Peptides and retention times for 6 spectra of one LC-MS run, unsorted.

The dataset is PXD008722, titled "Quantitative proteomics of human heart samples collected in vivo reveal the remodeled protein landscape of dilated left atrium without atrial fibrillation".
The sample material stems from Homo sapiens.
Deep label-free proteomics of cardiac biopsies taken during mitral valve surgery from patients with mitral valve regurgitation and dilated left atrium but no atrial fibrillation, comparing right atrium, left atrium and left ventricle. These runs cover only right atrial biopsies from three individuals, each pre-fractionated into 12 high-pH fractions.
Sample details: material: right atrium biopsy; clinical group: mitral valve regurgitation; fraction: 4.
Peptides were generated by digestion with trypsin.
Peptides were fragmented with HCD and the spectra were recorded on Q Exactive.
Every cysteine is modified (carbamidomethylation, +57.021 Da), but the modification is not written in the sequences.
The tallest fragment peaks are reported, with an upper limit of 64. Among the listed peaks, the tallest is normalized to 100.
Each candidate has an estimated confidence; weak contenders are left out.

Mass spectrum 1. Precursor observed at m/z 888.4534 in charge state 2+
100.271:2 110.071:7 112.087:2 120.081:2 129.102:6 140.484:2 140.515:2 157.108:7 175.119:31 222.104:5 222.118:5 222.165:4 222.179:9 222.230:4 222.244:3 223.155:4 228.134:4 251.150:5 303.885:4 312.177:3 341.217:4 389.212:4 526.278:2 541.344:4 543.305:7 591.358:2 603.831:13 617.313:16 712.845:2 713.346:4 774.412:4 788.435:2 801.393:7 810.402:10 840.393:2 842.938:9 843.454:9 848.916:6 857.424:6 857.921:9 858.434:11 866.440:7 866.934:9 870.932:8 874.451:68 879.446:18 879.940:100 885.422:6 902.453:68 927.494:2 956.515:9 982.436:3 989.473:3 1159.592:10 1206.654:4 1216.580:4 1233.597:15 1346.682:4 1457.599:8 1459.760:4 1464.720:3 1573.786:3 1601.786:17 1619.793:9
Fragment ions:
175.119 y1 +R
312.177 y2 +H
617.313 y5 +TGF
874.451 y7 +KE
989.473 y8 +D
1233.597 y10 +PF
1346.682 y11 +L
1459.760 y12 +I
1619.793 y13 +C
810.402 y13²⁺
543.305 b4
902.453 b7 +PFD
1159.592 b9 +KE
1464.720 b12 +TGF
1601.786 b13 +H
801.393 b13²⁺
157.108 y1-H2O
857.424 y7-NH3
1216.580 y10-NH3
526.278 b4-NH3
885.422 b7-NH3
1573.786 a13
879.446 precursor-H2O²⁺
879.940 precursor-NH3²⁺
110.071 immonium H
112.087 immonium R-NH3
120.081 immonium F
Matches:
- RCILPFDKETGFHR	very strong
Elution time: 32.2 minutes

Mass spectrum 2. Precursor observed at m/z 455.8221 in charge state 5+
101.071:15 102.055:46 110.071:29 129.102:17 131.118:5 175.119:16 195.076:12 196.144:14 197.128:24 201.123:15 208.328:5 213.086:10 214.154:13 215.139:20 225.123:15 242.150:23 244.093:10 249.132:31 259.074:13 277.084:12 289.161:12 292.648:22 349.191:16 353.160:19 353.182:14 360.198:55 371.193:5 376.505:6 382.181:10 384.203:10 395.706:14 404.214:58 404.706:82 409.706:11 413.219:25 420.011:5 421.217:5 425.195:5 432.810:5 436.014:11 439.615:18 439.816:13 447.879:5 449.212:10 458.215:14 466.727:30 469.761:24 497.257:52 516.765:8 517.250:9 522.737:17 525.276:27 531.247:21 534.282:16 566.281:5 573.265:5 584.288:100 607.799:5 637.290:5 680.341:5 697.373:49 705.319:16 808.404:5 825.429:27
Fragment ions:
175.119 y1 +R
289.161 y2 +N
360.198 y3 +A
497.257 y4 +H
249.132 y4²⁺
584.288 y5 +S
292.648 y5²⁺
697.373 y6 +L
349.191 y6²⁺
825.429 y7 +Q
413.219 y7²⁺
469.761 y8²⁺ +I
534.282 y9²⁺ +E
607.799 y10²⁺ +M[+15.9949]
129.102 b2²⁺ +KK
705.319 b6
353.160 b6²⁺
409.706 b7²⁺ +L
466.727 b8²⁺ +N
531.247 b9²⁺ +E
566.281 y5-H2O
680.341 y6-NH3
808.404 y7-NH3
404.214 y7-H2O²⁺
404.706 y7-NH3²⁺
525.276 y9-H2O²⁺
573.265 b5-NH3
458.215 b8-NH3²⁺
522.737 b9-NH3²⁺
201.123 LS internal
214.154 IQ-CO internal
242.150 IQ internal
244.093 NE internal
259.074 M[+15.9949]E-H2O internal
277.084 M[+15.9949]E internal
353.182 EIQ-H2O internal
371.193 EIQ internal
101.071 immonium Q
102.055 immonium E
110.071 immonium H
Matches:
- KKM[+15.9949]EGDLNEM[+15.9949]EIQLSHANR	very strong
Elution time: 20.8 minutes

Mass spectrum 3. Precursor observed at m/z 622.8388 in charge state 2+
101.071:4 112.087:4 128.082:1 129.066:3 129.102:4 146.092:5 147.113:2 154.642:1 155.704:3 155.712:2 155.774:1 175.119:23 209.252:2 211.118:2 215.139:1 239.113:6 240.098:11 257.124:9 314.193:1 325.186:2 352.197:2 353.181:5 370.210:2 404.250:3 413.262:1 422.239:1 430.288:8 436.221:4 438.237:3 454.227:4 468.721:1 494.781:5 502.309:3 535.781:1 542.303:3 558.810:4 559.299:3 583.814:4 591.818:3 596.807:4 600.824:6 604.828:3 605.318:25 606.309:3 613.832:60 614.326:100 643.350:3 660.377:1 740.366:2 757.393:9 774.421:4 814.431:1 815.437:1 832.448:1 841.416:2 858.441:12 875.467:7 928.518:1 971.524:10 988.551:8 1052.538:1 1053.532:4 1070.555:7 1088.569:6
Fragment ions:
175.119 y1 +R
430.288 y3 +VR
660.377 y5 +TE
774.421 y6 +N
875.467 y7 +T
438.237 y7²⁺
988.551 y8 +L
494.781 y8²⁺
558.810 y9²⁺ +Q
257.124 b2 +QQ
370.210 b3 +L
1070.555 b9
535.781 b9²⁺
314.193 y2-NH3
413.262 y3-NH3
542.303 y4-NH3
643.350 y5-NH3
757.393 y6-NH3
858.441 y7-NH3
971.524 y8-NH3
239.113 b2-H2O
240.098 b2-NH3
352.197 b3-H2O
353.181 b3-NH3
454.227 b4-NH3
1052.538 b9-H2O
1053.532 b9-NH3
101.071 a1
613.832 precursor-H2O²⁺
614.326 precursor-NH3²⁺
215.139 LT internal
112.087 immonium R-NH3
Matches:
- QQLTNTEVRR	very strong
Elution time: 12.3 minutes

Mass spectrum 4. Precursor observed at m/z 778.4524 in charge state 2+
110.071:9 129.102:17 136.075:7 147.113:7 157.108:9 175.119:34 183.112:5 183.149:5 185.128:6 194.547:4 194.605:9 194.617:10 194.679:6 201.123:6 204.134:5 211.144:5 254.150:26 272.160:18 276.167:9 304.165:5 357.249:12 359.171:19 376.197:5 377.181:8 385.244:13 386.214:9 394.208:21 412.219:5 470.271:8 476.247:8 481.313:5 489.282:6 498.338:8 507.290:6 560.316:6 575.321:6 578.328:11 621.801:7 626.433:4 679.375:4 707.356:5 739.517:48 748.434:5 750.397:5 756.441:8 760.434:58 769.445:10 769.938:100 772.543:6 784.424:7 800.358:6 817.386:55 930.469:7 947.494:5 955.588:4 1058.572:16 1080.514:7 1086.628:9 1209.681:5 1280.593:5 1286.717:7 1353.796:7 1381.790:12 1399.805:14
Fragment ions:
175.119 y1 +R
498.338 y4 +PIL
626.433 y5 +K
739.517 y6 +I
955.588 y8 +TD
1086.628 y9 +M
1286.717 y11 +AE
1399.805 y12 +I
470.271 b4
817.386 b7 +MTD
930.469 b8 +I
1058.572 b9 +K
1381.790 b12 +PIL
157.108 y1-H2O
481.313 y4-NH3
800.358 b7-NH3
1353.796 a12
769.445 precursor-H2O²⁺
769.938 precursor-NH3²⁺
183.149 PI-CO internal
185.128 IA internal
211.144 PI internal
Matches:
- RIAEMTDIKPILR	very strong
Elution time: 36.6 minutes

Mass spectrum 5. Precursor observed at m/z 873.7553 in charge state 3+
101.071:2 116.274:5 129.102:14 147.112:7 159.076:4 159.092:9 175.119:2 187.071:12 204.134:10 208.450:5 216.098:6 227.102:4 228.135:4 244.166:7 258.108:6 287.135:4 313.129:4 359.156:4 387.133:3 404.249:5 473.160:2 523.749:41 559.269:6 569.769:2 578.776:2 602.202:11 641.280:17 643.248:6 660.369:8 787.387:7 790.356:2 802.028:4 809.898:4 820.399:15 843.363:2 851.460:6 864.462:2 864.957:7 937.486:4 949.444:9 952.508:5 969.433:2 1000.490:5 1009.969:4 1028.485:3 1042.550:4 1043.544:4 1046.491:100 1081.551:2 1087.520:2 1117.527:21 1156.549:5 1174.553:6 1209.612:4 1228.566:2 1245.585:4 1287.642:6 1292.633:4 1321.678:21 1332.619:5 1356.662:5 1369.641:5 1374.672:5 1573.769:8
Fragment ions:
147.112 y1 +K
204.134 y2 +G
404.249 y4 +SL
660.369 y7 +GAQ
820.399 y8 +C
949.444 y9 +E
1046.491 y10 +P
523.749 y10²⁺
1117.527 y11 +A
559.269 y11²⁺
1245.585 y12 +Q
1332.619 y13 +S
187.071 b2 +GE
258.108 b3 +A
359.156 b4 +T
790.356 b8
1000.490 b10 +PI
1087.520 b11 +S
1174.553 b12 +S
1287.642 b13 +L
1374.672 b14 +S
1573.769 b16 +QA
787.387 b16²⁺
129.102 y1-H2O
1028.485 y10-H2O
1228.566 y12-NH3
1156.549 b12-H2O
578.776 b12-H2O²⁺
1356.662 b14-H2O
159.076 a2
216.098 SQ internal
227.102 PE internal
287.135 SQA internal
387.133 PEC internal
643.248 PECGAQ internal
101.071 immonium Q
Matches:
- GEATTDSKPISSLSQAPECGAQSLGK	very strong
Elution time: 35.5 minutes

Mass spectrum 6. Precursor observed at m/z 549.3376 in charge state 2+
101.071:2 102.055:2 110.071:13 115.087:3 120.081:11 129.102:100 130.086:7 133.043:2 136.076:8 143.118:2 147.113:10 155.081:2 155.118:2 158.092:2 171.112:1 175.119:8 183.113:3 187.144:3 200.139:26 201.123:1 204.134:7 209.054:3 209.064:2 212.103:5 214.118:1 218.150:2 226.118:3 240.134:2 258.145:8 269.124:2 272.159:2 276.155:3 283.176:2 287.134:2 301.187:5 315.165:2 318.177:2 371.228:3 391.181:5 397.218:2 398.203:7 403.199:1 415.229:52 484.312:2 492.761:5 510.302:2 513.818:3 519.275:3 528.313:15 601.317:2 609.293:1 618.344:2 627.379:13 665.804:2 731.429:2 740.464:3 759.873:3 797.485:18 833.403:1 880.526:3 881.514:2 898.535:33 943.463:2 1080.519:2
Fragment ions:
147.113 y1 +K
204.134 y2 +G
318.177 y3 +N
415.229 y4 +P
528.313 y5 +L
627.379 y6 +V
740.464 y7 +I
797.485 y8 +G
898.535 y9 +T
513.818 y10²⁺ +K
200.139 b2 +AK
301.187 b3 +T
129.102 y1-H2O
130.086 y1-NH3
397.218 y4-H2O
398.203 y4-NH3
880.526 y9-H2O
881.514 y9-NH3
183.113 b2-NH3
283.176 b3-H2O
143.118 GI-CO internal
171.112 GI internal
212.103 PN internal
269.124 PNG internal
272.159 TGI internal
371.228 TGIV internal
Matches:
- AKTGIVLPNGK	very strong
Looks chimeric with: ATNKYGTDHTSATLIVKDEK, charge 4, m/z 548.79; its peaks: y2 276.155, b3 287.134, y3 391.181, y4 519.275, y5 618.344, y6 731.429
Elution time: 20.3 minutes